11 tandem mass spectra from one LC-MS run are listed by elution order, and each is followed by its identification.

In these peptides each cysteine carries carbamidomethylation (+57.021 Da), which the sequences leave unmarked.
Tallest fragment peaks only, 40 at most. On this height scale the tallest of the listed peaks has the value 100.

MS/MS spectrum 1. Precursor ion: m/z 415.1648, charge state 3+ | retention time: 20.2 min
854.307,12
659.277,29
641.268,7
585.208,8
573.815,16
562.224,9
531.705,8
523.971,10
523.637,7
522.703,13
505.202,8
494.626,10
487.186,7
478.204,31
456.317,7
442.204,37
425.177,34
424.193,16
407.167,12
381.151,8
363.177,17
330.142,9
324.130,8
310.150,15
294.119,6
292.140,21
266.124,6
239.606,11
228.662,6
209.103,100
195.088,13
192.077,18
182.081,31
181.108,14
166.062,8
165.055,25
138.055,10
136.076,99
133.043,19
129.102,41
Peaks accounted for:
133.043 imm(C(cam))
136.076 imm(Y)
181.108 a2
182.081 y1
195.088 int(GH)
209.103 b2
266.124 int(GHA)
292.140 b3-H2O
310.150 b3
324.130 int(HAD)
330.142 y6^2
363.177 int(PGHA)
381.151 int(GHAD)
407.167 b4-H2O
425.177 b4
478.204 int(PGHAD)
505.202 y4
522.703 b10-H2O^2
531.705 b10^2
562.224 y5
585.208 b5
641.268 y6-H2O
659.277 y6
Peptide matches:
* AHTDCPGHADY [firm, 99%]
Mods: only the fixed ones | Molecular formula: C51H70N16O19S | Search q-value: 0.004

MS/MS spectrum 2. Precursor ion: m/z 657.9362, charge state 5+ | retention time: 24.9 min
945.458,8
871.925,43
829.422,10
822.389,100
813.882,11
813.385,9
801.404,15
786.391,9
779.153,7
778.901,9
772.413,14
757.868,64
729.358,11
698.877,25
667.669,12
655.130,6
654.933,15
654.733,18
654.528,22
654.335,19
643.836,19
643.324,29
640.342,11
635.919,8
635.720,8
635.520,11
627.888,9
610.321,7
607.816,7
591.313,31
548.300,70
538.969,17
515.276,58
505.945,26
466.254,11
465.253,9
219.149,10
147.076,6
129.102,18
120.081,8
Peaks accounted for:
120.081 imm(F)
147.076 a2
465.253 b9^2
466.254 b13^3
515.276 b14^3
548.300 b15^3
591.313 b16^3
607.816 y10^2
610.321 b17^3
654.335 precursor-H2O^5
654.528 precursor-NH3^5
654.733 precursor-NH3^5 isotope
654.933 precursor-NH3^5 2nd isotope
655.130 precursor-NH3^5 3rd isotope
667.669 b19^3
698.877 b13^2
729.358 y13^2
757.868 y14^2
772.413 b14^2
786.391 y21^3
801.404 b8
813.385 y15-H2O^2
813.882 y15-NH3^2
822.389 y15^2
871.925 y16^2
945.458 y17^2
Peptide matches:
* SSPRGGMKKKTTHFVEGGDAGNREDQINRL [good, 90%]
Mods: none | Molecular formula: C136H225N47O46S | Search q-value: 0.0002

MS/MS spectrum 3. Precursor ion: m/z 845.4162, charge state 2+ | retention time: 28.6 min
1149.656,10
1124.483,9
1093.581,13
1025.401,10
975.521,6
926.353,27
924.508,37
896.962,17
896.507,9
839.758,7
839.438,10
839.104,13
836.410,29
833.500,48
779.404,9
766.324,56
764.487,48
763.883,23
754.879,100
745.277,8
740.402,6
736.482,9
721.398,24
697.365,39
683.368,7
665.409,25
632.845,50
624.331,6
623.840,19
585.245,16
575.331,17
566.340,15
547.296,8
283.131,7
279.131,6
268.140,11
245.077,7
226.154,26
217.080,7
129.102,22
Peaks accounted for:
217.080 int(DE-CO)
226.154 int(PK)
245.077 int(DE)
268.140 b2
566.340 b5
575.331 b10^2
623.840 b11-H2O^2
624.331 b11-NH3^2
632.845 b11^2
665.409 b6
697.365 b12^2
754.879 b13^2
766.324 y6
836.410 precursor-H2O^2
896.507 a8
924.508 b8
926.353 y7
1124.483 y9
1149.656 b10
Peptide matches:
* [Gln->pyro-Glu]-QRKAVVVCPKDEDY [firm, 99%]
Mods: cyclisation to pyroglutamate on the N-terminus | Molecular formula: C73H116N20O24S | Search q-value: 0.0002

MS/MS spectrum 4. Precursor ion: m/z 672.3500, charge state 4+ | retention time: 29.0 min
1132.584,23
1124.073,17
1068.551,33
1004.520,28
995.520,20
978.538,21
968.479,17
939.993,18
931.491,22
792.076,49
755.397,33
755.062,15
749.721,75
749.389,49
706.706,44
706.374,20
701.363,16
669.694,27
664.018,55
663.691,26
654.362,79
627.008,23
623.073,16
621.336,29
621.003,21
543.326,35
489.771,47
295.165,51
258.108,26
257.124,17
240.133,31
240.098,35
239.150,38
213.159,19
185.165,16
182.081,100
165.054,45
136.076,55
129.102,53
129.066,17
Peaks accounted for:
136.076 imm(Y)
182.081 y1
239.150 b2-H2O
240.133 b2-NH3
295.165 y2
627.008 b15^3
669.694 b16^3
755.397 b18^3
931.491 b15-NH3^2
995.520 b16-NH3^2
1124.073 b18-NH3^2
1132.584 b18^2
Peptide matches:
* QKSLPPRFQRQQQQQQQEQLY [good, 90%]
Mods: none | Molecular formula: C116H184N38O36 | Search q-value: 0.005

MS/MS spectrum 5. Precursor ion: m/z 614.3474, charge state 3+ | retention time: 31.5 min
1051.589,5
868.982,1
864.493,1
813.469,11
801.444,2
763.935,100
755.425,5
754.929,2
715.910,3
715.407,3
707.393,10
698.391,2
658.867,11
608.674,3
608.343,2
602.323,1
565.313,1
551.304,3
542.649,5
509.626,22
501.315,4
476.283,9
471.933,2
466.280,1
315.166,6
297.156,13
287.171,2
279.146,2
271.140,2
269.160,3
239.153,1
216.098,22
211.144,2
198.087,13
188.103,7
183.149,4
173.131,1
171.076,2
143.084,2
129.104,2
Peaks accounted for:
183.149 int(PI-CO)
188.103 a2
198.087 b2-H2O
211.144 int(PI)
216.098 b2
287.171 a3
297.156 b3-H2O
315.166 b3
476.283 y4
509.626 y14^3
542.649 y15^3
551.304 y10^2
608.343 precursor-H2O^3
608.674 precursor-NH3^3
658.867 y12^2
715.407 y13^2
715.910 y13^2 isotope
754.929 y14-H2O^2
755.425 y14-NH3^2
763.935 y14^2
801.444 y7
813.469 y15^2
Peptide matches:
* NTVPISKGSRPIDTSRL [good, 90%]
Mods: none | Molecular formula: C78H137N25O26 | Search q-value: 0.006

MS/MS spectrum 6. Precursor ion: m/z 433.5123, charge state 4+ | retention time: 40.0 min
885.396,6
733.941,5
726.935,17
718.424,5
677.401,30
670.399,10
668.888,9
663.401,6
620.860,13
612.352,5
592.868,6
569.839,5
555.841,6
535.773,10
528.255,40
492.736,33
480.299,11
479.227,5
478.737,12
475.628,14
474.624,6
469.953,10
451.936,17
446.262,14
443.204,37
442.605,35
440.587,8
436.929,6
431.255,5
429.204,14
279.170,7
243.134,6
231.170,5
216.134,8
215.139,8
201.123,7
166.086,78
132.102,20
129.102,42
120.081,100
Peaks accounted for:
120.081 imm(F)
166.086 y1
216.134 b2
279.170 y2
451.936 b12^3
612.352 b11-NH3^2
620.860 b11^2
668.888 b12-NH3^2
677.401 b12^2
718.424 b13-NH3^2
726.935 b13^2
Peptide matches:
* SKGKVRDKLNNLVLF [good, 90%]
Mods: none | Molecular formula: C78H135N23O21 | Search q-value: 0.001

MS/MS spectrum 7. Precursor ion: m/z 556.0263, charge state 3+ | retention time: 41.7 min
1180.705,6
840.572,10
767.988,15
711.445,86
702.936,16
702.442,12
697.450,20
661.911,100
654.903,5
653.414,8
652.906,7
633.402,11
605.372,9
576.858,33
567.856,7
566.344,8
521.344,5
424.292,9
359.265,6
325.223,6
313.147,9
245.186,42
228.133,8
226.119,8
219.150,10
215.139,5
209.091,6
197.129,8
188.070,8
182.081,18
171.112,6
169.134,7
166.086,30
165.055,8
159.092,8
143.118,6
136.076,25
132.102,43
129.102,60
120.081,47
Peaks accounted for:
132.102 y1
143.118 int(GL-CO)
171.112 int(GL)
197.129 int(LT-H2O)
215.139 int(LT)
245.186 y2
424.292 b4-NH3
567.856 b11-H2O^2
576.858 b11^2
633.402 b12^2
652.906 b13-H2O^2
661.911 b13^2
702.442 b14-H2O^2
702.936 b14-NH3^2
711.445 b14^2
767.988 b15^2
840.572 b8
Peptide matches:
* KLAKKGLTPSQIGVIL [good, 90%]
Mods: none | Molecular formula: C77H140N20O20 | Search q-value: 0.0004

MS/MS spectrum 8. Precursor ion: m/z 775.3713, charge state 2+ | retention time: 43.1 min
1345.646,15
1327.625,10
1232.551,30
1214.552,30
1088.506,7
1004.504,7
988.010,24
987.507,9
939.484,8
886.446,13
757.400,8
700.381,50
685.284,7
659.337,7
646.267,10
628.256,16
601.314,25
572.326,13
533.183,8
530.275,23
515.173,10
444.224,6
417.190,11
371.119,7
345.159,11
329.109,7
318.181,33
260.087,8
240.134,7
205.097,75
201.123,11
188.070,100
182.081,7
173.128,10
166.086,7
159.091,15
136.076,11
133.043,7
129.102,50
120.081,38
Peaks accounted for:
133.043 imm(C(cam))
159.091 imm(W)
173.128 int(SI-CO)
201.123 int(SI)
205.097 y1
240.134 b3-NH3
260.087 int(SDG)
318.181 y2
345.159 int(CIA)
417.190 b4
444.224 y4-H2O
530.275 b5
601.314 b6
700.381 b7
757.400 b8
886.446 b9
1088.506 b11
1214.552 b13-H2O
1232.551 b13
1327.625 b14-H2O
1345.646 b14
Peptide matches:
* GAKCIAVGESDGSIW [firm, 99%]
Mods: only the fixed ones | Molecular formula: C66H104N18O23S | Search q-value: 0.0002

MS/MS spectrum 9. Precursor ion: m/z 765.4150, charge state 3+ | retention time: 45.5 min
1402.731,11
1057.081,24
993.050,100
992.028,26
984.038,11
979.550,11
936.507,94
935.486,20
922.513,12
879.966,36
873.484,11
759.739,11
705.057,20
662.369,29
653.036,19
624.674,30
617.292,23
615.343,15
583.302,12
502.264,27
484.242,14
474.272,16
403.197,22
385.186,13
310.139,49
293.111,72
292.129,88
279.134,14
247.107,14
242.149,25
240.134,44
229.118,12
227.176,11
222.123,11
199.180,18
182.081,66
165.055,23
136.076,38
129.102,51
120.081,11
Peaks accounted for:
136.076 imm(Y)
182.081 y1
199.180 int(IL-CO)
222.123 b2-H2O
227.176 int(IL)
229.118 int(DI)
240.134 b2
242.149 int(IQ)
292.129 y2-H2O
293.111 y2-NH3
310.139 y2
385.186 b3-H2O
403.197 b3
474.272 a4
502.264 b4
617.292 b5
759.739 precursor-NH3^3
879.966 b15^2
936.507 b16^2
984.038 b17-H2O^2
993.050 b17^2
1057.081 b18^2
1402.731 b12
Peptide matches:
* [Gln->pyro-Glu]-QKYVDEASKKEIKDILIQY [firm, 99%]
Mods: cyclisation to pyroglutamate on the N-terminus | Molecular formula: C105H168N24O33 | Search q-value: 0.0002

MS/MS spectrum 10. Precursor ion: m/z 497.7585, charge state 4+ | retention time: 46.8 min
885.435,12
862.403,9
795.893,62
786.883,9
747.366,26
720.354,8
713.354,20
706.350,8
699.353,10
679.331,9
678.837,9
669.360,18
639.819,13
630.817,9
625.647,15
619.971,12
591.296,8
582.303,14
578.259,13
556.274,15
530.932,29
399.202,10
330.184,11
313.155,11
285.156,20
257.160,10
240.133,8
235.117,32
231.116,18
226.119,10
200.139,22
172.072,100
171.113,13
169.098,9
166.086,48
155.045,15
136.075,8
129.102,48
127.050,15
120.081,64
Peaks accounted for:
120.081 imm(F)
166.086 y1
171.113 b2
172.072 int(GN)
235.117 int(PH)
257.160 a3
285.156 b3
313.155 y2
530.932 y13^3
556.274 y4
578.259 int(PHEVD)
625.647 y16^3
669.360 y5
678.837 y11^2
706.350 int(PHEVDK)
747.366 y12^2
786.883 y13-H2O^2
795.893 y13^2
885.435 y7
Peptide matches:
* IGNLPHEVDKSELKDFF [firm, 99%]
Mods: none | Molecular formula: C91H138N22O28 | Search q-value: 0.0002

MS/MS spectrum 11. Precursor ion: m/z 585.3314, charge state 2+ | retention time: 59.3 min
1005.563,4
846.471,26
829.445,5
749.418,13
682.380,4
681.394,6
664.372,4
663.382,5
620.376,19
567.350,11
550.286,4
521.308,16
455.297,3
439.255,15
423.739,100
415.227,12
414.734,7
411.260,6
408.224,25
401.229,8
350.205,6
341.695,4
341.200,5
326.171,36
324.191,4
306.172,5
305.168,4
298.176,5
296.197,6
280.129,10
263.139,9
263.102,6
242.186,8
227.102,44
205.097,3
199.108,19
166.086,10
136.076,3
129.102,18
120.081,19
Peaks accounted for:
120.081 imm(F)
166.086 y1
199.108 int(PE-CO)
227.102 int(PE)
242.186 int(IK)
263.102 y2-NH3
280.129 y2
296.197 a3
324.191 b3
326.171 int(PEV)
408.224 y3
414.734 y7-H2O^2
415.227 y7-NH3^2
423.739 y7^2
439.255 int(VIPE)
455.297 int(VIKN)
521.308 y4
550.286 b5
567.350 int(PEVIK)
620.376 y5
681.394 int(PEVIKN)
749.418 y6
829.445 y7-NH3
846.471 y7
Peptide matches:
* [Gln->pyro-Glu]-QVIPEVIKNF [firm, 99%]
Mods: cyclisation to pyroglutamate on the N-terminus | Molecular formula: C56H88N12O15 | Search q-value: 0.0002

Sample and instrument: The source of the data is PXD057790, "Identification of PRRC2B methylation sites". organism=Homo sapiens. The study asks whether arginines in the RG-rich regions of the human RNA-binding protein PRRC2B are methylated. HA-tagged PRRC2B was immunoprecipitated from transfected HEK 293T cells, digested with chymotrypsin and analysed by LC-MS/MS to map methylated arginines. Anti-HA immunoprecipitation from HEK 293T cells; S-trap digestion with chymotrypsin, reduction and alkylation, Oasis HLB cleanup; nanoAcquity nanoLC on Q Exactive Plus, DDA Top10; Proteome Discoverer search for arginine methylation. Experimental condition: strain: HEK 293T; extract: chymotrypsin digest. Digested with chymotrypsin. Fragmentation = HCD.